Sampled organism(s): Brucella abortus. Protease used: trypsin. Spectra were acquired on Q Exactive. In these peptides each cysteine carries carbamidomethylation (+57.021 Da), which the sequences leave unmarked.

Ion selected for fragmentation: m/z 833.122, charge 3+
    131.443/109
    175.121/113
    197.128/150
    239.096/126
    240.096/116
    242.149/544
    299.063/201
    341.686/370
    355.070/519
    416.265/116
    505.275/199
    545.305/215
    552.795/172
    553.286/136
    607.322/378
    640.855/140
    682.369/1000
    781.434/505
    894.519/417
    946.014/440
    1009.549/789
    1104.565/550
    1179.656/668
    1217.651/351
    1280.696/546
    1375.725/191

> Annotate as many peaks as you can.
175.121 = y1 | 416.265 = y3 | 545.305 = y4 | 682.369 = y5 | 341.686 = y5^2 | 781.434 = y6 | 894.519 = y7 | 1009.549 = y8 | 505.275 = y8^2 | 1179.656 = y10 | 1280.696 = y11 | 640.855 = y11^2 | 946.014 = y17^2 | 242.149 = b2 | 607.322 = b5 | 1104.565 = b10 | 552.795 = b10^2 | 1217.651 = b11 | 1375.725 = b13 | 197.128 = int PV

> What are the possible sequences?
1) LQVEHPVTEAITGIDLVHEQIR (high, 99%)

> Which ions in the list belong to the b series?
b2, b5, b10, b11 and b13.